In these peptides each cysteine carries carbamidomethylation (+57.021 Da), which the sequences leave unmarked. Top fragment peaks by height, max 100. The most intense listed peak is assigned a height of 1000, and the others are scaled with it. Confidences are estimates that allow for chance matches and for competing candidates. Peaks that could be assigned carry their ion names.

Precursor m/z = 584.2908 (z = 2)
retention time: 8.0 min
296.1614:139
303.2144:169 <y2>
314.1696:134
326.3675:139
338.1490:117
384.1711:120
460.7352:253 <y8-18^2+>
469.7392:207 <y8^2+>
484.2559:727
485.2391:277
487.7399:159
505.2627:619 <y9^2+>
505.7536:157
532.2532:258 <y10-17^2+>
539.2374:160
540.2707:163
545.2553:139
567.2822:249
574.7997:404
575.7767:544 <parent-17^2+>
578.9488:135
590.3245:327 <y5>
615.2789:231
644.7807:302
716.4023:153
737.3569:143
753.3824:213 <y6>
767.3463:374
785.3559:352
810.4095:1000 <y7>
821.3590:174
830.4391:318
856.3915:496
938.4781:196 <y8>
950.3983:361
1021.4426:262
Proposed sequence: SAAQGYGTEKR
ID confidence: 99%
PTMs: none
Precursor mass error: -0.8 ppm
Explained intensity: 37%
Backbone bonds with an ion: 6 of 10

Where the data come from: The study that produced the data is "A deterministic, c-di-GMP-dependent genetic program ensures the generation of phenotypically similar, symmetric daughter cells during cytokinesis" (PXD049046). Source organism: Myxococcus xanthus. Experimental condition: material: cells; treatment: biotin 100 µM and cephalexin 35 µg/ml; time: 4 h; medium: 1% CTT liquid medium; extract: streptavidin enrichment of biotinylated proteins, on-bead tryptic digest. Proteolysis was carried out with trypsin. Fragmentation was carried out by HCD, with Orbitrap Exploris 480 as the instrument.